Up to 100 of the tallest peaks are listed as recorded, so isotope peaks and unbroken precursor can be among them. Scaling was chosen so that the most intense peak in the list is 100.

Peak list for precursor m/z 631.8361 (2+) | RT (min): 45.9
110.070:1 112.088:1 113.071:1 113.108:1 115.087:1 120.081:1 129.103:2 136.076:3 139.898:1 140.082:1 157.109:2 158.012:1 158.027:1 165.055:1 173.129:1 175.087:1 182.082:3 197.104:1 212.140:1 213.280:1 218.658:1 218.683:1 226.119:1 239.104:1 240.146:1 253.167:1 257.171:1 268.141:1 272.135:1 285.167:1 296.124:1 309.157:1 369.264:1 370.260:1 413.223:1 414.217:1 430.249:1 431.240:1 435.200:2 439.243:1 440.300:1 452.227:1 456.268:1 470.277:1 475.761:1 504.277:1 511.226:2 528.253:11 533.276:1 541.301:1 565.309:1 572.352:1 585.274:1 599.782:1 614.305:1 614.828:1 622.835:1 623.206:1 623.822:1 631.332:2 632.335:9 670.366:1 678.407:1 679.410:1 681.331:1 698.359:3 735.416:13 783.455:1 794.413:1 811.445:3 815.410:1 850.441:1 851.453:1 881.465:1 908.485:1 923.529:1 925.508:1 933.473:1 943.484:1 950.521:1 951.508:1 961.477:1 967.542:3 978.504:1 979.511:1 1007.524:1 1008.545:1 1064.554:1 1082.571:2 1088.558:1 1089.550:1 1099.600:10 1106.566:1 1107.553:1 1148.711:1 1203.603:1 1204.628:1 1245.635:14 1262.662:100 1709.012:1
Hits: {"RQQDGLLRGGY": "confident"}
Share of listed intensity explained: 73%; Protein's organism: Homo sapiens; Measured neutral mass: 1261.658 Da
Interpreted peaks:
* 112.088 = R-17 immonium
* 136.076 = Y immonium
* 182.082 = y1
* 239.104 = y2
* 257.171 = a2
* 268.141 = b2-17
* 285.167 = b2
* 296.124 = y3
* 413.223 = b3
* 435.200 = y4-17
* 440.300 = GLLR internal
* 452.227 = y4
* 475.761 = b8-17^2
* 504.277 = b9-17^2
* 511.226 = b4-17
* 528.253 = b4
* 541.301 = b10^2
* 565.309 = y5
* 585.274 = b5
* 622.835 = precursor-18^2
* 670.366 = a6
* 681.331 = b6-17
* 698.359 = b6
* 735.416 = y7
* 794.413 = b7-17
* 811.445 = b7
* 850.441 = y8
* 950.521 = b8-17
* 961.477 = y9-17
* 967.542 = b8
* 978.504 = y9
* 979.511 = y9 isotope
* 1064.554 = b10-17
* 1088.558 = y10-18
* 1106.566 = y10
* 1262.662 = precursor

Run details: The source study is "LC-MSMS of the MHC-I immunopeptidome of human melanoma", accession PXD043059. Organism(s): Homo sapiens. Experimental condition: extract: MHC class I immunoprecipitated peptides. The samples were not digested with a protease. Spectra were acquired on orbitrap.